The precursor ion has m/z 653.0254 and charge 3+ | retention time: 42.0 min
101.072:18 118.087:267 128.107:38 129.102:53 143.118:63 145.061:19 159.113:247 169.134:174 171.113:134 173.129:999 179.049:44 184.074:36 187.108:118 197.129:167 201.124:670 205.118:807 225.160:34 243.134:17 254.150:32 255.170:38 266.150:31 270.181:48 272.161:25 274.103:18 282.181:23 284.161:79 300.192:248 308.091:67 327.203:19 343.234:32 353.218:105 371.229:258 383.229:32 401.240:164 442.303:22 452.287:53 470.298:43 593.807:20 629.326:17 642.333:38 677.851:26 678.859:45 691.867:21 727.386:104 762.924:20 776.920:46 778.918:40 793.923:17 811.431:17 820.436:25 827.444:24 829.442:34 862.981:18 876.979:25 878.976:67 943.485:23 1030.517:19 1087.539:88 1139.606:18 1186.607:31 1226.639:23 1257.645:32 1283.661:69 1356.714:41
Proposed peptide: TVVAVGSGGKGKSGEIEPVSV, 90%
Modified residues: none
Elemental formula: C84H145N23O30
Theoretical neutral mass: 1956.0528 Da
Precursor mass error: +0.8 ppm
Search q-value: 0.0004
Order not fixed by the main ion series: T1-V2, G6-E17
Matched peaks:
mz,ion
173.13,a2
205.12,y2
201.12,b2
118.09,y1
371.23,b4
300.19,b3
169.13,internal PV-CO
197.13,internal PV
401.24,y4
171.11,internal VA
187.11,y2-H2O
353.22,b4-H2O
284.16,internal PVS
878.98,y19++
143.12,internal VA-CO
452.29,b5-H2O
270.18,internal VVA
470.30,b5
778.92,b17++
383.23,y4-H2O
343.23,a4
266.15,internal PVS-H2O
876.98,b19++
820.44,y18-H2O++
827.44,b18++
282.18,b3-H2O
442.30,a5
327.20,internal VAVG
145.06,internal GS
274.10,internal SGE
243.13,internal EI
793.92,y17++

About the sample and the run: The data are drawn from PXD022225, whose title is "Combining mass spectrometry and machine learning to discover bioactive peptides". Biological source: Mus musculus. Sample preparation did not include digestion with a protease. Fragmented by HCD.